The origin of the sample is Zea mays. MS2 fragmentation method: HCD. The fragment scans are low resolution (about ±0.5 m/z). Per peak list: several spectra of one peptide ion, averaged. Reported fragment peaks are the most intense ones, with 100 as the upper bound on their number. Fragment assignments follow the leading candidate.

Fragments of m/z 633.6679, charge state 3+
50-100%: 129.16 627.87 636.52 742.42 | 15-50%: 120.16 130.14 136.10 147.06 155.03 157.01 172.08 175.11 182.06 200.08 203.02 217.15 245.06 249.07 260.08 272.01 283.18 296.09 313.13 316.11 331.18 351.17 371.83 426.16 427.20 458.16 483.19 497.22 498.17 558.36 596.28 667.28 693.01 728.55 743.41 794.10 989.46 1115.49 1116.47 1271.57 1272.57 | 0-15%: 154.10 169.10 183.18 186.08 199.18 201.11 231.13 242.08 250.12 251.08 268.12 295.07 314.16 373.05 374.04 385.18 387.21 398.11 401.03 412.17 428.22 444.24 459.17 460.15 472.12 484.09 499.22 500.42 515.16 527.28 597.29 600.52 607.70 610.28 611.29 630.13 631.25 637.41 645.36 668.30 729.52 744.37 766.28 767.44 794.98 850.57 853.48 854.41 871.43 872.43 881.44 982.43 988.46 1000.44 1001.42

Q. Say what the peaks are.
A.
mz,ion
147.06,y1
172.08,a2
182.06,b2-H2O
200.08,b2
260.08,y2
296.09,b3-NH3
313.13,b3
331.18,y3
371.83,y7(2+)
426.16,b4-H2O
427.20,b4-NH3
428.22,b4-NH3 iso1
444.24,b4
460.15,y4
497.22,b5-H2O
515.16,b5 or b10(2+)
558.36,y10(2+)
607.70,y11(2+)
610.28,b6-H2O
636.52,y12(2+)
645.36,y6
667.28,b7-H2O
693.01,y13(2+)
728.55,y14(2+)
742.42,y7
743.41,y7 iso1
794.10,y15(2+)
850.57,y16(2+)
853.48,y8-H2O
871.43,y8
872.43,y8 iso1
881.44,b9-H2O
1000.44,y9
1001.42,y9 iso1
1115.49,y10
1116.47,y10 iso1
1271.57,y12
1272.57,y12 iso1

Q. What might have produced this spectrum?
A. QAIMAIGVDEEPGKEALK (confidence 0.99)

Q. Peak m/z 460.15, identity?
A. The annotation at m/z 460.15 is y4, which stands for the last 4 residues (EALK), charge 1+.

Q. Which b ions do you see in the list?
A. b2, b3 and b4.